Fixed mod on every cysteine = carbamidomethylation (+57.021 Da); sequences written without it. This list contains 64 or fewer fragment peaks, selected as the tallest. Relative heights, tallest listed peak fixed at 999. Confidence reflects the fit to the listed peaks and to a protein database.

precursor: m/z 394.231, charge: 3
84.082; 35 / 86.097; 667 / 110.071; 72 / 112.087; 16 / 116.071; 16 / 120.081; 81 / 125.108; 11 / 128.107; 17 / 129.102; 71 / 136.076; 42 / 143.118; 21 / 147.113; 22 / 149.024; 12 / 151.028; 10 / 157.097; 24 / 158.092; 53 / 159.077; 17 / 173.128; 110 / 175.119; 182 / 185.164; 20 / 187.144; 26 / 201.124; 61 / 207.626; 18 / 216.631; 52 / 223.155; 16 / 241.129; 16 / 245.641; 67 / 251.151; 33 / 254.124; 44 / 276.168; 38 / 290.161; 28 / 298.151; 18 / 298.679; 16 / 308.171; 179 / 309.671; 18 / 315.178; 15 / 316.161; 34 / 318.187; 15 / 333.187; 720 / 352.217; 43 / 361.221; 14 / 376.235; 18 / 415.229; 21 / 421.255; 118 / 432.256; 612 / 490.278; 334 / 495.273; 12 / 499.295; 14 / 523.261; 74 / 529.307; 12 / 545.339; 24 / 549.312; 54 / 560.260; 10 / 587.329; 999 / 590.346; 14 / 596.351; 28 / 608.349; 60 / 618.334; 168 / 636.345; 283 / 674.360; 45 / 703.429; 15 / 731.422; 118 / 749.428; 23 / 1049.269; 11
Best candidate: GLHIAGSIVGTR - confident
Chemical formula: C51H89N17O15
Calculated monoisotopic mass: 1179.6724 Da
Cleavages seen: 8 of 11
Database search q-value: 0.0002
Observed mass: 1179.671 Da
Labelled peaks: 86.097: imm. L/I; 110.071: imm. H; 112.087: imm. R-NH3; 129.102: int VG-CO; 143.118: a2; 157.097: int VG; 158.092: y1-NH3; 159.077: int GT; 173.128: int SI-CO; 175.119: y1; 201.124: int SI; 207.626: y4-H2O++; 216.631: y4++; 223.155: int LH-CO; 251.151: int LH; 276.168: y2; 290.161: b3-H2O; 308.171: b3; 309.671: b7-H2O++; 315.178: y3-H2O; 316.161: y3-NH3; 333.187: y3; 415.229: y4-NH3; 421.255: b4; 432.256: y4; 545.339: y5; 549.312: b6; 608.349: a7; 618.334: b7-H2O; 636.345: b7; 731.422: b8-H2O; 749.428: b8

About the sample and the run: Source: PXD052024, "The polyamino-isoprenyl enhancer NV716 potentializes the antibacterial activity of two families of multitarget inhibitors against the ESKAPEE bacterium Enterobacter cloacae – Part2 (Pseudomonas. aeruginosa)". The sample material stems from Pseudomonas aeruginosa BWHPSA046. Experimental condition: strain: PAO1; material: total cell lysate; extract: streptavidin enrichment of desthiobiotin-clicked proteins. Enzyme used for proteolysis: trypsin. The instrument used was Q Exactive Plus. Peaks come from MaxQuant's processed lists, in which most multiply charged fragments are given as 1+.